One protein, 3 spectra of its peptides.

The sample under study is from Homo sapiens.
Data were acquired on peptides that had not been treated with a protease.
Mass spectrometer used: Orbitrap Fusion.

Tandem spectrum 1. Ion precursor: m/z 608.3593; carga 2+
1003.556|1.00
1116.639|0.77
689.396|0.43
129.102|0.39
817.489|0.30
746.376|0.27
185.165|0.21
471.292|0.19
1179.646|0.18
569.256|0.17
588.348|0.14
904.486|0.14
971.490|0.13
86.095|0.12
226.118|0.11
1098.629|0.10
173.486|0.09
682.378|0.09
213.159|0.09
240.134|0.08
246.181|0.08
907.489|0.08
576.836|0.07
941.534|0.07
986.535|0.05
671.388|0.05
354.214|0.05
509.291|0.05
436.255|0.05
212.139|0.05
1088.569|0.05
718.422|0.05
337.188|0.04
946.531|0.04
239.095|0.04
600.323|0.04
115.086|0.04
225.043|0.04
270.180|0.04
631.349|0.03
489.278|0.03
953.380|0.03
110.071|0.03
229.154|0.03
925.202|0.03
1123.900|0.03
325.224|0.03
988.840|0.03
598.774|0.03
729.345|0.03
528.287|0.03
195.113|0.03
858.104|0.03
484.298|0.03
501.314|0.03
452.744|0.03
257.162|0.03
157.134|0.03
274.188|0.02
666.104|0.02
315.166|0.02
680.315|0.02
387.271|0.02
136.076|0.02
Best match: VLGEKTSNLRV, 0.99
Fragment assignments:
1003.556|1.00 <y9>
1116.639|0.77 <y10>
689.396|0.43 <y6>
129.102|0.39 <?>
817.489|0.30 <y7>
746.376|0.27 <?>
185.165|0.21 <a2>
471.292|0.19 <?>
1179.646|0.18 <?>
569.256|0.17 <?>
588.348|0.14 <y5>
904.486|0.14 <?>
971.490|0.13 <?>
86.095|0.12 <L/I immonium>
226.118|0.11 <?>
1098.629|0.10 <b10>
173.486|0.09 <?>
682.378|0.09 <?>
213.159|0.09 <b2>
240.134|0.08 <?>
246.181|0.08 <?>
907.489|0.08 <?>
576.836|0.07 <?>
941.534|0.07 <?>
986.535|0.05 <y9-NH3>
671.388|0.05 <y6-H2O>
354.214|0.05 <?>
509.291|0.05 <?>
436.255|0.05 <?>
212.139|0.05 <?>
1088.569|0.05 <?>
718.422|0.05 <?>
337.188|0.04 <?>
946.531|0.04 <y8>
239.095|0.04 <?>
600.323|0.04 <?>
115.086|0.04 <?>
225.043|0.04 <?>
270.180|0.04 <b3>
631.349|0.03 <?>
489.278|0.03 <?>
953.380|0.03 <?>
110.071|0.03 <?>
229.154|0.03 <?>
925.202|0.03 <?>
1123.900|0.03 <?>
325.224|0.03 <?>
988.840|0.03 <?>
598.774|0.03 <?>
729.345|0.03 <?>
528.287|0.03 <?>
195.113|0.03 <?>
858.104|0.03 <?>
484.298|0.03 <?>
501.314|0.03 <y4>
452.744|0.03 <?>
257.162|0.03 <y2-NH3>
157.134|0.03 <?>
274.188|0.02 <y2>
666.104|0.02 <?>
315.166|0.02 <GEK internal>
680.315|0.02 <?>
387.271|0.02 <y3>
136.076|0.02 <?>
Another precursor seems to contribute: KM(ox)LEIDPQKV/2 at m/z 608.84, with 246.181 = y2, 471.292 = y4, 631.349 = b5, 746.376 = b6, 941.534 = y8, 971.490 = b8, 1088.569 = y9

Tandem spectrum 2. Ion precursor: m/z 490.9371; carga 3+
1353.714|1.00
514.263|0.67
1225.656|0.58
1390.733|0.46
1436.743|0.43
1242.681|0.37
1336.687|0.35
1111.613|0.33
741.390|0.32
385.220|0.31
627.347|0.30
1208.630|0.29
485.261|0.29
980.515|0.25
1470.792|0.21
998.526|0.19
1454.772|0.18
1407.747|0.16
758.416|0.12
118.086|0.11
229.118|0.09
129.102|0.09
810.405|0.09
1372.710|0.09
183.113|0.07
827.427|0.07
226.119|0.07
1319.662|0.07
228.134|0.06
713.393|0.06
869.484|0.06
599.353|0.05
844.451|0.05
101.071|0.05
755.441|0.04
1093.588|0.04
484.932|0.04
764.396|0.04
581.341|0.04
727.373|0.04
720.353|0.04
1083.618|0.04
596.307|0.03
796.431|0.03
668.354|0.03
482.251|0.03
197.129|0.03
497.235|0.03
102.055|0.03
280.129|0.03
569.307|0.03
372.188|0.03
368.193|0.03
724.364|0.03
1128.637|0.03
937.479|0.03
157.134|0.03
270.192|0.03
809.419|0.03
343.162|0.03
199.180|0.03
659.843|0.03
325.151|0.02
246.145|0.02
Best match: RIDEINKELNQV, 0.99
Fragment assignments:
1353.714|1.00 <b11>
514.263|0.67 <b4>
1225.656|0.58 <b10>
1390.733|0.46 <?>
1436.743|0.43 <?>
1242.681|0.37 <?>
1336.687|0.35 <b11-NH3>
1111.613|0.33 <b9>
741.390|0.32 <b6>
385.220|0.31 <b3>
627.347|0.30 <b5>
1208.630|0.29 <b10-NH3>
485.261|0.29 <precursor-NH3 3+>
980.515|0.25 <b8-H2O>
1470.792|0.21 <precursor>
998.526|0.19 <b8>
1454.772|0.18 <?>
1407.747|0.16 <?>
758.416|0.12 <?>
118.086|0.11 <y1>
229.118|0.09 <y2-NH3>
129.102|0.09 <?>
810.405|0.09 <?>
1372.710|0.09 <?>
183.113|0.07 <?>
827.427|0.07 <y7-NH3>
226.119|0.07 <?>
1319.662|0.07 <?>
228.134|0.06 <y2-H2O>
713.393|0.06 <a6>
869.484|0.06 <b7>
599.353|0.05 <a5>
844.451|0.05 <y7>
101.071|0.05 <Q immonium>
755.441|0.04 <?>
1093.588|0.04 <?>
484.932|0.04 <precursor-H2O 3+>
764.396|0.04 <?>
581.341|0.04 <?>
727.373|0.04 <?>
720.353|0.04 <?>
1083.618|0.04 <a9>
596.307|0.03 <?>
796.431|0.03 <?>
668.354|0.03 <b11-H2O 2+>
482.251|0.03 <?>
197.129|0.03 <?>
497.235|0.03 <b4-NH3>
102.055|0.03 <E immonium>
280.129|0.03 <?>
569.307|0.03 <?>
372.188|0.03 <NKE internal>
368.193|0.03 <b3-NH3>
724.364|0.03 <b6-NH3>
1128.637|0.03 <?>
937.479|0.03 <?>
157.134|0.03 <?>
270.192|0.03 <b2>
809.419|0.03 <?>
343.162|0.03 <y3-NH3>
199.180|0.03 <?>
659.843|0.03 <?>
325.151|0.02 <?>
246.145|0.02 <y2>

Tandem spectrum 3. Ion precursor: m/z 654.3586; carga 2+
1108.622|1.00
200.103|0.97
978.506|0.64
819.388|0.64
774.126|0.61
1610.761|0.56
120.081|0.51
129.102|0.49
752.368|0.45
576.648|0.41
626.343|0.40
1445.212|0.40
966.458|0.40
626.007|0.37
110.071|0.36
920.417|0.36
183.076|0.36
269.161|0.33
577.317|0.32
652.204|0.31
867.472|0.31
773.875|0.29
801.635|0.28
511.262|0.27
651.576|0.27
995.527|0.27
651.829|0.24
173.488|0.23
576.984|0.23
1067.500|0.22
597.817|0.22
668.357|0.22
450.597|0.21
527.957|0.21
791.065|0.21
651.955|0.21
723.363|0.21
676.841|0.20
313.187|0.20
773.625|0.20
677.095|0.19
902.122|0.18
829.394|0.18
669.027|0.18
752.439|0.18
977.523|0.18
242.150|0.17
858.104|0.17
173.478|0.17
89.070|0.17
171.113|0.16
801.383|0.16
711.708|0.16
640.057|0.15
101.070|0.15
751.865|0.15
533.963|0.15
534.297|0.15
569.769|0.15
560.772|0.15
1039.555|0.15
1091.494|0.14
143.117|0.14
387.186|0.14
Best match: AQLQDLKNQHL, 0.99
Fragment assignments:
1108.622|1.00 <?>
200.103|0.97 <b2>
978.506|0.64 <y8-NH3>
819.388|0.64 <?>
774.126|0.61 <?>
1610.761|0.56 <?>
120.081|0.51 <?>
129.102|0.49 <?>
752.368|0.45 <?>
576.648|0.41 <?>
626.343|0.40 <?>
1445.212|0.40 <?>
966.458|0.40 <?>
626.007|0.37 <?>
110.071|0.36 <H immonium>
920.417|0.36 <?>
183.076|0.36 <b2-NH3>
269.161|0.33 <y2>
577.317|0.32 <?>
652.204|0.31 <?>
867.472|0.31 <y7>
773.875|0.29 <?>
801.635|0.28 <?>
511.262|0.27 <y4>
651.576|0.27 <?>
995.527|0.27 <y8>
651.829|0.24 <?>
173.488|0.23 <?>
576.984|0.23 <?>
1067.500|0.22 <?>
597.817|0.22 <?>
668.357|0.22 <?>
450.597|0.21 <?>
527.957|0.21 <?>
791.065|0.21 <?>
651.955|0.21 <?>
723.363|0.21 <?>
676.841|0.20 <?>
313.187|0.20 <b3>
773.625|0.20 <?>
677.095|0.19 <?>
902.122|0.18 <?>
829.394|0.18 <?>
669.027|0.18 <?>
752.439|0.18 <y6>
977.523|0.18 <y8-H2O>
242.150|0.17 <?>
858.104|0.17 <?>
173.478|0.17 <?>
89.070|0.17 <?>
171.113|0.16 <?>
801.383|0.16 <?>
711.708|0.16 <?>
640.057|0.15 <?>
101.070|0.15 <Q immonium>
751.865|0.15 <?>
533.963|0.15 <?>
534.297|0.15 <?>
569.769|0.15 <?>
560.772|0.15 <?>
1039.555|0.15 <b9>
1091.494|0.14 <?>
143.117|0.14 <?>
387.186|0.14 <?>

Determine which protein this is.
Structural maintenance of chromosomes protein 1A (SMC1A, Q14683).

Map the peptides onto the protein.
VLGEKTSNLRV (48-58), RIDEINKELNQV (469-480), AQLQDLKNQHL (868-878).

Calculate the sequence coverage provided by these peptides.
34 of its 1233 residues (3%).